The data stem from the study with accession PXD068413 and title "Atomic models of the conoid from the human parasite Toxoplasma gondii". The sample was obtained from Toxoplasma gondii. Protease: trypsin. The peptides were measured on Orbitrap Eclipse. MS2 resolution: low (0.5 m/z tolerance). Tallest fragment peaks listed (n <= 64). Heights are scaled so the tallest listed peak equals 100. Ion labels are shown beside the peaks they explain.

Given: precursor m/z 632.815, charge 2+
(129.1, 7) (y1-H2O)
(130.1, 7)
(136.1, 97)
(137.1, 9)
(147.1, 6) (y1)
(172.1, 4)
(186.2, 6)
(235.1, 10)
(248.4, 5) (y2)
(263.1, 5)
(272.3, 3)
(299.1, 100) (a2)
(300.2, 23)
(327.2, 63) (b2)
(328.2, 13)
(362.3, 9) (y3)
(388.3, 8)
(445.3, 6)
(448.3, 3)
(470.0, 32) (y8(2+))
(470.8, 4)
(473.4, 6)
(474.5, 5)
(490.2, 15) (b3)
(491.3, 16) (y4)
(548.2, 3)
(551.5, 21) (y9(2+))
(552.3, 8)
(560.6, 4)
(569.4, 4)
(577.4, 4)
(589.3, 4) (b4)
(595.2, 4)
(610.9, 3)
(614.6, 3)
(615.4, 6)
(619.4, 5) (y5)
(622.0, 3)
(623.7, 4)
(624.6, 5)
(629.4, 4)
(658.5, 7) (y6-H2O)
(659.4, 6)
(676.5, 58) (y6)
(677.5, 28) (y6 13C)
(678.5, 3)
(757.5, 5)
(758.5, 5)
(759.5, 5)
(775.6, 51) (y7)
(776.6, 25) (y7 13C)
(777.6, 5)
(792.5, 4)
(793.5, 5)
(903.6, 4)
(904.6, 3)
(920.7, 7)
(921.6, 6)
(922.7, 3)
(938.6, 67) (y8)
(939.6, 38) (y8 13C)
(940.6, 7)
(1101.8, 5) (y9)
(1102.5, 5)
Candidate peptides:
* YYYVGKENTK | 99%
Modified residues: none; Matched intensity: 63%; Precursor neutral mass: 1263.615 Da